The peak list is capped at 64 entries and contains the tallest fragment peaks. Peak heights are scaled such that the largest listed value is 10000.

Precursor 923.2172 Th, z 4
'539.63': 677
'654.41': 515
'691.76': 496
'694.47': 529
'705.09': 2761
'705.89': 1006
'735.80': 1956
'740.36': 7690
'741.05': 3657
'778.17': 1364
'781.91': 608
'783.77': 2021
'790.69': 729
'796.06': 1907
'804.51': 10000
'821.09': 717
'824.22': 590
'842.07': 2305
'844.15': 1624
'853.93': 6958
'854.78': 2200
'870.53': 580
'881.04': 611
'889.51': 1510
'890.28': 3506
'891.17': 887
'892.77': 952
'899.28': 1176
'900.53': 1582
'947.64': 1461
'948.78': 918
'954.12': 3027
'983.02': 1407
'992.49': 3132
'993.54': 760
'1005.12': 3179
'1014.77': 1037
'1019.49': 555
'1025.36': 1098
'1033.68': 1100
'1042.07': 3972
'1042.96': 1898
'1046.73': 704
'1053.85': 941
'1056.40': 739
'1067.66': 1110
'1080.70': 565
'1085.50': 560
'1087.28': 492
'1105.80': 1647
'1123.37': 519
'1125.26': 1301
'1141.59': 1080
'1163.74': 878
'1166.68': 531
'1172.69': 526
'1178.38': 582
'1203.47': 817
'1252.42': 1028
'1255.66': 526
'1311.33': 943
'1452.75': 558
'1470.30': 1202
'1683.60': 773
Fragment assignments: 705.09: y13^2; 740.36: y14^2 +A; 804.51: y15^2 +Q; 853.93: y16^2 +V; 889.51: y17^2 +A; 954.12: y18^2 +E; 741.05: y21^3 +LVT; 1255.66: b11; 735.80: b13^2 +NT; 842.07: b15^2 +LV; 892.77: b16^2 +T; 992.49: b18^2 +EA; 1042.07: b19^2 +V; 1141.59: b21^2 +QA; 1166.68: y11-17
Possible peptides:
1) [Gln->pyro-Glu]-QDYIDYSDSGKNTLVTEAVQAPQLAAEAVNVIKR (probable, 90%)
Chemical formula: C161H257N43O56; Monoisotopic mass: 3688.8584 Da; Matched intensity: 49%; Bonds covered: 9 of 33; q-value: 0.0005; Source protein: H/ACA ribonucleoprotein complex subunit DKC1 (Dkc1, Q9ESX5); Residues: 414-447; Stretches of unproven order: Q1-K11, N12-T13, L14-V15, P22-R34

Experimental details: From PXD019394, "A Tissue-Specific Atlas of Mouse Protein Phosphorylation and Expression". Sample: Mus musculus. The sample: run type: fraction series; material: testis; extract: phosphopeptides, SCX-IMAC enrichment; fraction: 11. Cleaved with trypsin. Instrument and fragmentation method: LTQ Orbitrap, CID. Fragment masses are of low resolution, good to about 0.5 m/z.